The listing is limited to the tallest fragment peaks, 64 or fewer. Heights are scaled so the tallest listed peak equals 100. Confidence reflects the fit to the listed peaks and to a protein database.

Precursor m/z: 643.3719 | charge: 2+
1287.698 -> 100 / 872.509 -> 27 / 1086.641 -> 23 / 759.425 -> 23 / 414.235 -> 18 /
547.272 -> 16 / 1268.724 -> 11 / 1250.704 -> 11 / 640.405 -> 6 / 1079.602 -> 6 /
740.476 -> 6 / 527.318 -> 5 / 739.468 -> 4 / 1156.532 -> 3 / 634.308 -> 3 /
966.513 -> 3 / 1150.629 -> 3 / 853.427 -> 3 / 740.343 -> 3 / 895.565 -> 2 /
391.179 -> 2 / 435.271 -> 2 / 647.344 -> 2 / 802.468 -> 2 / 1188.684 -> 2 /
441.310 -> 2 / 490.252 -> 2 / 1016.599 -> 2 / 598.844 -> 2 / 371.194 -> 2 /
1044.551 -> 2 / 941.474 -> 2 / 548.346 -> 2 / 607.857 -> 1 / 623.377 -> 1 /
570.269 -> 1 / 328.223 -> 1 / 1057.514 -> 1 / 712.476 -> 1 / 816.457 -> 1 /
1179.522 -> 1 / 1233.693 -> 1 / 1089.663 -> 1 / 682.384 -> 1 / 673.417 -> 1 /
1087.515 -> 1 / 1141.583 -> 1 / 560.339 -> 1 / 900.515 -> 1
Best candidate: AQK[hydroxyisobutyryl]LLVGVDEK, probability 0.90
Modified residues: hydroxyisobutyrylation on K3 | Calculated monoisotopic mass: 1284.7289 Da | Share of listed intensity explained: 43% | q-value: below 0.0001 | Species: Mus musculus | Observed mass: 1284.729 Da
Peak assignments:
1287.698 -> 100 ? / 872.509 -> 27 y8 / 1086.641 -> 23 y9 / 759.425 -> 23 y7 / 414.235 -> 18 b3 /
547.272 -> 16 y5 / 1268.724 -> 11 ? / 1250.704 -> 11 ? / 640.405 -> 6 b5 / 1079.602 -> 6 ? /
740.476 -> 6 ? / 527.318 -> 5 b4 / 739.468 -> 4 b6 / 1156.532 -> 3 ? / 634.308 -> 3 ? /
966.513 -> 3 ? / 1150.629 -> 3 ? / 853.427 -> 3 ? / 740.343 -> 3 ? / 895.565 -> 2 b8 /
391.179 -> 2 y3 / 435.271 -> 2 ? / 647.344 -> 2 ? / 802.468 -> 2 ? / 1188.684 -> 2 ? /
441.310 -> 2 K[hydroxyisobutyryl]LL internal / 490.252 -> 2 y4 / 1016.599 -> 2 ? / 598.844 -> 2 y10-H2O^2+ / 371.194 -> 2 VGVD internal /
1044.551 -> 2 ? / 941.474 -> 2 ? / 548.346 -> 2 ? / 607.857 -> 1 y10^2+ / 623.377 -> 1 b5-NH3 /
570.269 -> 1 ? / 328.223 -> 1 K[hydroxyisobutyryl]L internal / 1057.514 -> 1 ? / 712.476 -> 1 ? / 816.457 -> 1 ? /
1179.522 -> 1 ? / 1233.693 -> 1 ? / 1089.663 -> 1 ? / 682.384 -> 1 ? / 673.417 -> 1 ? /
1087.515 -> 1 ? / 1141.583 -> 1 ? / 560.339 -> 1 ? / 900.515 -> 1 ?

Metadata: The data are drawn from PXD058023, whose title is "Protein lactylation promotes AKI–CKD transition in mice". Organism of origin: Mus musculus. Recorded for this sample: material: kidney. The enzyme used for digestion was trypsin. Spectrometer: timsTOF Pro. The software merged each recognised isotope cluster into one peak at charge 1.